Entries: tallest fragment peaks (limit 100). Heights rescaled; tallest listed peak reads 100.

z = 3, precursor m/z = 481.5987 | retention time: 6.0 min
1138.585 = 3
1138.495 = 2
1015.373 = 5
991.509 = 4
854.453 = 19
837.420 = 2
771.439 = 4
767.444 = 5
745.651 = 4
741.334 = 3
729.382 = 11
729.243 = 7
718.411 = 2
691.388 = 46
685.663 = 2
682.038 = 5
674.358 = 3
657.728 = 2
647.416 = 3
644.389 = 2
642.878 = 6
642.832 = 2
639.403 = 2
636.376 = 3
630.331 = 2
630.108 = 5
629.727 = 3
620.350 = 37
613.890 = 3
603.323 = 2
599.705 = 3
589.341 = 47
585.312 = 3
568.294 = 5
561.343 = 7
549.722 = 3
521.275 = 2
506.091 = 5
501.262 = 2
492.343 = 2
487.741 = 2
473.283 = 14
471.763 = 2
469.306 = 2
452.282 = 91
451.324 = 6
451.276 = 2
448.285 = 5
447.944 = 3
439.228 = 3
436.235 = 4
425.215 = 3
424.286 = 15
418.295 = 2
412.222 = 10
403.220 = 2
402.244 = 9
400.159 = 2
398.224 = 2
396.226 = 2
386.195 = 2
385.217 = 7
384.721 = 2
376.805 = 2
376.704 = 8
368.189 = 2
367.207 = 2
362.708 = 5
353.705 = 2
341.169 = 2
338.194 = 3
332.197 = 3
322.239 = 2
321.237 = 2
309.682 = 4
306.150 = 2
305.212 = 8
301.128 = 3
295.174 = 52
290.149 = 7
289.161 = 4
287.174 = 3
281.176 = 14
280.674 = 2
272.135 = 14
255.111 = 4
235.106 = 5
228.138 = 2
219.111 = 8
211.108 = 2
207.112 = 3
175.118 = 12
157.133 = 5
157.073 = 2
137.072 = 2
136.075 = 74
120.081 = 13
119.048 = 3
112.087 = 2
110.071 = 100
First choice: (+304.21)-FHYAFALNR (prob. 99%)
Mods: a TMTpro tag on the N-terminus
Chemical formula: C63[13C]7H100N16[15N]2O15
Theoretical neutral mass: 1441.7791 Da
Explained intensity: 75%
Observed mass: 1441.774 Da
Residues whose order the peaks leave open: none
Assignments:
| m/z | ion |
|---|---|
| 110.071 | H immonium |
| 112.087 | R-NH3 immonium |
| 120.081 | F immonium |
| 136.075 | Y immonium |
| 175.118 | y1 |
| 207.112 | internal YA-CO |
| 219.111 | internal AF |
| 235.106 | internal YA |
| 272.135 | y2-NH3 |
| 289.161 | y2 |
| 290.149 | internal AFA |
| 295.174 | b2^2 |
| 301.128 | internal HY |
| 305.212 | cleaved tag |
| 332.197 | internal FAL |
| 376.704 | b3^2 |
| 385.217 | y3-NH3 |
| 402.244 | y3 |
| 403.220 | b4-H2O^2 |
| 412.222 | b4^2 |
| 424.286 | a1 |
| 452.282 | b1 |
| 473.283 | y4 |
| 487.741 | y8-NH3^2 |
| 521.275 | b6^2 |
| 561.343 | a2 |
| 589.341 | b2 |
| 603.323 | y5-NH3 |
| 620.350 | y5 |
| 674.358 | y6-NH3 |
| 691.388 | y6 |
| 837.420 | y7-NH3 |
| 854.453 | y7 |
| 991.509 | y8 |

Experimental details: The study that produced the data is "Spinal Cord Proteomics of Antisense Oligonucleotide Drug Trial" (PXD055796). The sample comes from Homo sapiens. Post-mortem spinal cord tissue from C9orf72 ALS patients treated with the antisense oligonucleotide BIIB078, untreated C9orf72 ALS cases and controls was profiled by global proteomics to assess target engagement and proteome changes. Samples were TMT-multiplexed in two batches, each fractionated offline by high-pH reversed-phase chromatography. Recorded for this sample: run type: fraction series; material: spinal cord tissue; extract: high-pH reversed-phase peptide fraction; fraction: 28. Cleavage enzyme: trypsin. Measured on Orbitrap Astral (HCD).